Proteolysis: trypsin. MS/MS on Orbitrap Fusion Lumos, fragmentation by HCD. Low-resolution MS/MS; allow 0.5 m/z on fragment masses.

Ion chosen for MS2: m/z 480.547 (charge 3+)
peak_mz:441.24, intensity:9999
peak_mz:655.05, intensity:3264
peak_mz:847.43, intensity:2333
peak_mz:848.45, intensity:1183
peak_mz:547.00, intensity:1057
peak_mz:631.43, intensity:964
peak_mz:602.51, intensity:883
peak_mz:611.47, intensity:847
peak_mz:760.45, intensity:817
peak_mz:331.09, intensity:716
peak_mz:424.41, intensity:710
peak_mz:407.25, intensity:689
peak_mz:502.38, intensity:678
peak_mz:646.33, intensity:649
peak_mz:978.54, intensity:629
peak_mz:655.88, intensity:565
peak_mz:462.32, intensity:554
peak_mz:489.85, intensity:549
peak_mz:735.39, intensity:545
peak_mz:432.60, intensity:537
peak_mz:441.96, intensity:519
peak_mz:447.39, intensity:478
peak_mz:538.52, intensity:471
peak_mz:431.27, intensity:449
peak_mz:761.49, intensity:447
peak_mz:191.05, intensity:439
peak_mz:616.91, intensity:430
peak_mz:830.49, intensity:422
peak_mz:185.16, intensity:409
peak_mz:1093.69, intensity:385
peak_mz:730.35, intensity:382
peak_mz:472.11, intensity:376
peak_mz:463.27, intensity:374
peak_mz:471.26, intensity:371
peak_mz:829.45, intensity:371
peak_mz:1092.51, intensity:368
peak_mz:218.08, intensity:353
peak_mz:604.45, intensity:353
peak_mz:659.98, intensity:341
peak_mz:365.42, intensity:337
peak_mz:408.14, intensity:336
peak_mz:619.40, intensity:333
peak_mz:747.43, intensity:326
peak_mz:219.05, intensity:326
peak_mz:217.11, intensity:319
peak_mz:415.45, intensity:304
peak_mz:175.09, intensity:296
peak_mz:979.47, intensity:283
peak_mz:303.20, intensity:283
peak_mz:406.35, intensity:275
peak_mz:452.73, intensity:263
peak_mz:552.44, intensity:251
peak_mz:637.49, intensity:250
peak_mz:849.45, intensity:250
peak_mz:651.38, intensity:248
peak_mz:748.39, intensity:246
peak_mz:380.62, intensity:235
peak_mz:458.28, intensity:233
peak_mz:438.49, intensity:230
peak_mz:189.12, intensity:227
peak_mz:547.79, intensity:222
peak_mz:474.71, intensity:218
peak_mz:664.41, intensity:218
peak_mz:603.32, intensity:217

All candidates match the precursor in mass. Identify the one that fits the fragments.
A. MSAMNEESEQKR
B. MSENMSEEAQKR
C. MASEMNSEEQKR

Pick B, MSENMSEEAQKR. Matched b and y ions: 8 for A, 17 for B and 6 for C.

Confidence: 99%
Assigned peaks: 655.05 [y11(2+)], 847.43 [y7], 848.45 [y7 iso1], 547.00 [y9(2+)], 631.43 [y5], 602.51 [y10-18(2+)], 611.47 [y10(2+)], 760.45 [y6], 424.41 [y7(2+)], 502.38 [y4], 978.54 [y8], 462.32 [b4], 489.85 [y8(2+)], 431.27 [y3], 761.49 [y6 iso1], 1092.51 [y9], 175.09 [y1], 979.47 [y8 iso1], 303.20 [y2]